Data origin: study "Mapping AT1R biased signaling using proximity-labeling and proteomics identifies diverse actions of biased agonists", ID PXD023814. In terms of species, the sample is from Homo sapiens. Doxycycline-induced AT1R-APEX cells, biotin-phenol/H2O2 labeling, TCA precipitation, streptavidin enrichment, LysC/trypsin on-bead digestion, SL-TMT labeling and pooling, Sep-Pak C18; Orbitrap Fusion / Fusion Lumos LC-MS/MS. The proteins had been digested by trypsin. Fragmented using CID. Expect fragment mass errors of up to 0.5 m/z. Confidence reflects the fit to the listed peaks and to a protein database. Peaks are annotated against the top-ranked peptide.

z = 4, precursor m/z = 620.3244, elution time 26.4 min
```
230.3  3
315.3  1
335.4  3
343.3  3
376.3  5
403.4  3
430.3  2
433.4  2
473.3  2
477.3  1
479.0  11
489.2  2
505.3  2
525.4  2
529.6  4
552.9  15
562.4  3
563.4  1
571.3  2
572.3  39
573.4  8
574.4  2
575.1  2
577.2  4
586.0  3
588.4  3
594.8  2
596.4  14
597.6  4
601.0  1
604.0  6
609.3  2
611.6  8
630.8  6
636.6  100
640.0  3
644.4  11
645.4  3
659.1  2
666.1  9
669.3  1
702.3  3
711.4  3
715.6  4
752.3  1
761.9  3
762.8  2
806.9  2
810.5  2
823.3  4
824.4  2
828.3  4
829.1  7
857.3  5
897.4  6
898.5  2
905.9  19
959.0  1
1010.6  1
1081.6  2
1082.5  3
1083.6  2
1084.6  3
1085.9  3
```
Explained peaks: 376.3 is y1; 479.0 is y6++; 505.3 is y2; 552.9 is y12+++; 562.4 is y3; 572.3 is b3; 573.4 is b3 M+1; 586.0 is y8++; 636.6 is y15+++; 666.1 is y9++; 711.4 is b11++; 715.6 is y10++; 761.9 is b12++; 823.3 is b6; 824.4 is b6 M+1; 905.9 is y14++
Interpretation: (tmt)-ENVPPGPEVC(cam)ITHQEGEK(tmt) (99%)
PTMs: a TMT 6/10/11-plex tag on the N-terminus, carbamidomethylation on C10 and a TMT 6/10/11-plex tag on K18 | Calculated mass: 2477.2626 Da | Mass error: +2.4 ppm | Matched intensity: 60% | Backbone bonds with an ion: 11 of 17 | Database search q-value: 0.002 | Protein's organism: Homo sapiens | Observed mass: 2477.268 Da